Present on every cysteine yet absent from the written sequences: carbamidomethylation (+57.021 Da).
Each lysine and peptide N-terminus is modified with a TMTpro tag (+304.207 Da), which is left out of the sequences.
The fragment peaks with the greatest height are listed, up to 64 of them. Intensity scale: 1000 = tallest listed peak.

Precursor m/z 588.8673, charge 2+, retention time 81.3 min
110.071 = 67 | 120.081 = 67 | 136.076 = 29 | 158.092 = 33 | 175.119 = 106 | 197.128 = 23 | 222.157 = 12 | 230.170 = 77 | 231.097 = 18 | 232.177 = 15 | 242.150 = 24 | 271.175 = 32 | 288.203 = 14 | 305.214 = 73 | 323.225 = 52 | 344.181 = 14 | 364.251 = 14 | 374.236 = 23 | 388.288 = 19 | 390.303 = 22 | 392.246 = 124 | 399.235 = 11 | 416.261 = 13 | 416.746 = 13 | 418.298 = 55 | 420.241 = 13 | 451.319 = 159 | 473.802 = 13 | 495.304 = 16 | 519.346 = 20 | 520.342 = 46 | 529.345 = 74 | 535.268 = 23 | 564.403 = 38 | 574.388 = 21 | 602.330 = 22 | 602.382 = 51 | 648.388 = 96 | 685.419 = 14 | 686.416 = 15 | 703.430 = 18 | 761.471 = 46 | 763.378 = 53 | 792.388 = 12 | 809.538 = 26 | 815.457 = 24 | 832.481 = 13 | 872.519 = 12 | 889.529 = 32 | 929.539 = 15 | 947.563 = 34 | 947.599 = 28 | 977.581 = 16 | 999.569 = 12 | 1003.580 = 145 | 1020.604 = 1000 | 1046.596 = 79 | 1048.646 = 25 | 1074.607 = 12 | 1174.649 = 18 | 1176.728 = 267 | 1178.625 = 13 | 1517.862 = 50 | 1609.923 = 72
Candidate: LTELQLR, almost certain, 99%
Modified residues: only the fixed ones
Formula: C46[13C]7H94N12[15N]2O15
Precursor error: +0.2 ppm
Bonds covered: 6 of 6
Measured neutral mass: 1175.720 Da
Residues whose order the peaks leave open: none
Peak assignments: 1176.728 p | 175.119 y1 | 648.388 b3 | 529.345 y4 | 305.214 whole tag | 418.298 b1 | 761.471 b4 | 158.092 y1-17 | 889.529 b5 | 271.175 y2-17 | 390.303 a1 | 519.346 b2 | 288.203 y2 | 416.261 y3 | 399.235 y3-17

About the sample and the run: Source species: Mus musculus. Recorded for this sample: material: chondrocytes; extract: total protein (unenriched); fraction: 09. The digestion used trypsin. The instrument used was Orbitrap Fusion Lumos.